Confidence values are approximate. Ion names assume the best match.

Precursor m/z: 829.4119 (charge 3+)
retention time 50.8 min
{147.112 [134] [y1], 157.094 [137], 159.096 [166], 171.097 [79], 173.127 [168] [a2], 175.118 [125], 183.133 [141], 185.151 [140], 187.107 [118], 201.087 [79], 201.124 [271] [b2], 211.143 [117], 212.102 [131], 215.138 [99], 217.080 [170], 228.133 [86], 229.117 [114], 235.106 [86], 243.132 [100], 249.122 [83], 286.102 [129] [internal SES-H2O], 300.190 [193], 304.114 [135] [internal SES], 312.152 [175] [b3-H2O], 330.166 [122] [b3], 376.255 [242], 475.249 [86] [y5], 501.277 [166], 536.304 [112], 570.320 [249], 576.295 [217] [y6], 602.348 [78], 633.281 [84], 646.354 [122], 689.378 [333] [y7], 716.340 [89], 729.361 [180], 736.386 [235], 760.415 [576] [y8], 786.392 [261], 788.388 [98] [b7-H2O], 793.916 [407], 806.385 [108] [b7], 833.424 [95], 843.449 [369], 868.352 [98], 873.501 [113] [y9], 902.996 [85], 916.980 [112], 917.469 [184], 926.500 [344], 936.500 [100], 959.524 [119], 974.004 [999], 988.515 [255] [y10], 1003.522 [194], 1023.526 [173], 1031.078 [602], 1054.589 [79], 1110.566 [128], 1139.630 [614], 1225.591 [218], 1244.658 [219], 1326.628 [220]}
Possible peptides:
* LSEIESFLSESFEDIALTDAAAK, probability 0.90
Modified residues: none | Monoisotopic mass: 2485.2112 Da | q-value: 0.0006

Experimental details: Origin (species): Arabidopsis thaliana. Recorded for this sample: strain: PSB-D; material: cell suspension culture. Protease for the digest: trypsin. Mass spectrometer used: Q Exactive.